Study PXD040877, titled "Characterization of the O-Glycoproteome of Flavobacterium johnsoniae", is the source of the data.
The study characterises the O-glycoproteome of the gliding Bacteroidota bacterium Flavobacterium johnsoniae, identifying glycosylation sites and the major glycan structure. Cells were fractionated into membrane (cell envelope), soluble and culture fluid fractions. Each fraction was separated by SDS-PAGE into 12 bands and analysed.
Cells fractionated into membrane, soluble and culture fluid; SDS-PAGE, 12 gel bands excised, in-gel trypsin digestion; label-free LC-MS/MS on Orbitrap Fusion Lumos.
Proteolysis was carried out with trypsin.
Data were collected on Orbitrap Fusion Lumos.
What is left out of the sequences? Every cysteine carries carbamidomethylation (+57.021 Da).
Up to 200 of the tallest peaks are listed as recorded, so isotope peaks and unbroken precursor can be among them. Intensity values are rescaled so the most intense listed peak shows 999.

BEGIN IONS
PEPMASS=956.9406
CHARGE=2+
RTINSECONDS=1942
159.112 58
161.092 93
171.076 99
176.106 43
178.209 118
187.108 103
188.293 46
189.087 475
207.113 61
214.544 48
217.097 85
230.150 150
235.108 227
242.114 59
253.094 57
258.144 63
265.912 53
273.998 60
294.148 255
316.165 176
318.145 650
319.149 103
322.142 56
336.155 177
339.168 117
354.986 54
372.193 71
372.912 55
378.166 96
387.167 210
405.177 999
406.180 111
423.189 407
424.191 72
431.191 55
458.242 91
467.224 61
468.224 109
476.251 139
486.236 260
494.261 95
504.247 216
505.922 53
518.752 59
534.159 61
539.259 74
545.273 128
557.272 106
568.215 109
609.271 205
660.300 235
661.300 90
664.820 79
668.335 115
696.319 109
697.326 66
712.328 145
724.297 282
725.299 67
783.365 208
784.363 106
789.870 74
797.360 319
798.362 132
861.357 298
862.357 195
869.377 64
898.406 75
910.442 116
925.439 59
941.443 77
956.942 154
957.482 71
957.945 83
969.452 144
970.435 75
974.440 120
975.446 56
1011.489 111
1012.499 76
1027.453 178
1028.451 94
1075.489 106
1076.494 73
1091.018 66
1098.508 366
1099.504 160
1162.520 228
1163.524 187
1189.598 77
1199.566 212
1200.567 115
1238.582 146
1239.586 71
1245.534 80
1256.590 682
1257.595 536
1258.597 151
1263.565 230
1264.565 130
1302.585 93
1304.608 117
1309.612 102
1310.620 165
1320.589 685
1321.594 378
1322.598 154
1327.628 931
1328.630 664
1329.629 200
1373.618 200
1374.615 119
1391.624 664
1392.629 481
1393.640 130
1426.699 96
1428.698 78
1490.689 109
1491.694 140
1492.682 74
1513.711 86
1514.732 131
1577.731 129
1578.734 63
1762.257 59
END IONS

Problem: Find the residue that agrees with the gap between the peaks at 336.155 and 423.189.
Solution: A gap of 87.034 fits serine (S), residue mass 87.032.

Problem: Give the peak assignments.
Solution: 405.177 (b4-18); 1327.628 (y12-64); 1320.589 (y11); 1256.590 (y11-64); 1391.624 (y12); 1328.630 (y12-64 M+1); 318.145 (b3-18); 1257.595 (y11-64 M+1); 1392.629 (y12 M+1); 189.087 (b2); 423.189 (b4); 1321.594 (y11 M+1); 797.360 (y6-64); 861.357 (y6); 724.297 (y5); 294.148 (y2); 660.300 (y5-64); 1263.565 (y10); 1162.520 (y9); 235.108 (int FS); 504.247 (b5-18); 1199.566 (y10-64); 609.271 (y4); 1373.618 (y12-18); 1329.629 (y12-64 M+2); 862.357 (y6 M+1); 1163.524 (y9 M+1); 336.155 (b3); 956.942 (prec^2); 1322.598 (y11 M+2); 1258.597 (y11-64 M+2); 230.150 (y2-64); 1491.694 (b14 M+1); 798.362 (y6-64 M+1); 1264.565 (y10 M+1); 1393.640 (y12 M+2); 1577.731 (y14); 545.273 (y4-64); 974.440 (y7); 1374.615 (y12-18 M+1); 1304.608 (b13); 910.442 (y7-64); 1200.567 (y10-64 M+1); 1011.489 (y8-64); 406.180 (b4-18 M+1); 568.215 (int HDWE); 696.319 (y12^2); 1490.689 (b14); 1075.489 (y8); 187.108 (int SV); 319.149 (b3-18 M+1); 171.076 (b2-18); 1426.699 (y13-64); 161.092 (a2); 1302.585 (y11-18); 661.300 (y5-64 M+1); 217.097 (int FS-18); 1012.499 (y8-64 M+1); 1076.494 (y8 M+1); 424.191 (b4 M+1); 725.299 (y5 M+1); 1578.734 (y14 M+1); 258.144 (int SVA); 207.113 (int FS-28); 467.224 (int TLHD); 159.112 (int SV-28); 253.094 (int HD); 975.446 (y7 M+1)

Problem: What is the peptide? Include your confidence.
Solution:
  STFSVAGTSTLHDWEM[+15.9949]K [99%]